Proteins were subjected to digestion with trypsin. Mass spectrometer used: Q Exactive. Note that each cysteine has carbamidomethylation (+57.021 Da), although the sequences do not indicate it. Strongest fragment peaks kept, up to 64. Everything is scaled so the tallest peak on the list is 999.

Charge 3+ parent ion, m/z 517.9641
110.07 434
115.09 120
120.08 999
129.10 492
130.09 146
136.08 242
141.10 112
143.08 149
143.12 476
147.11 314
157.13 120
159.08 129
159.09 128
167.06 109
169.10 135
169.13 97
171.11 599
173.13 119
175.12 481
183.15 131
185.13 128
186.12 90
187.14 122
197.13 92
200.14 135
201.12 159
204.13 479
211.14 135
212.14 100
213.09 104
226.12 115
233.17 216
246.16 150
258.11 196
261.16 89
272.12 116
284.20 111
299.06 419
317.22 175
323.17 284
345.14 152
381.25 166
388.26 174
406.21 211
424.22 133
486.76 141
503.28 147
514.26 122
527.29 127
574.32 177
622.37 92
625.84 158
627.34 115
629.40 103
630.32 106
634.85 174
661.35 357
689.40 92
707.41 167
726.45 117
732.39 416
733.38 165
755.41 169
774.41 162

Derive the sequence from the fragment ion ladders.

The precursor, m/z 517.9641 with charge state 3+, has neutral mass 1550.870 Da.

y series | from C-terminus | start H2O + H+ (19.018):
y1 147.11: +128.09 = K
y2 204.13: +57.02 = G
y3 317.22: +113.09 = L/I
y4 388.26: +71.04 = A
y5 503.28: +115.02 = D
y6 574.32: +71.04 = A
y7 661.35: +87.03 = S
y8 732.39: +71.04 = A
The gap from the last y ion to the whole peptide (MH+) is 819.49, which corresponds to an open gap

b ions in order from the N-terminus, measured from a proton (1.007):
b2 171.11: +170.10 = possibly A + V, or G + L/I (order not shown)
b3 284.20: +113.09 = L/I
b4 381.25: +97.05 = P
b 707.41: +326.16 = an open gap

Joining the ladders at b 707.41 and y 732.39: 113.09 = L/I

Partial sequence: <170.10>LP<326.16>LASADALGK. Read L as L or I.

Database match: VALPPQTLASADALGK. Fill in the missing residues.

Gap 170.10 -> VA (170.106)
Gap 326.16 -> PQT (326.159)
The whole peptide comes to 1550.867 Da, against 1550.870 measured.

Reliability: 99%
Peak identities: y1-18 129.10, y1-17 130.09, a2 143.12, y1 147.11, b2 171.11, y2-18 186.12, y2 204.13, int. ADA 258.11, b3 284.20, y3 317.22, int. PPQ 323.17, int. ASAD 345.14, b4 381.25, y4 388.26, int. PPQT 424.22, y5 503.28, y6 574.32, y13-18^2 625.84, y13^2 634.85, y7 661.35, b7-18 689.40, b7 707.41, y8 732.39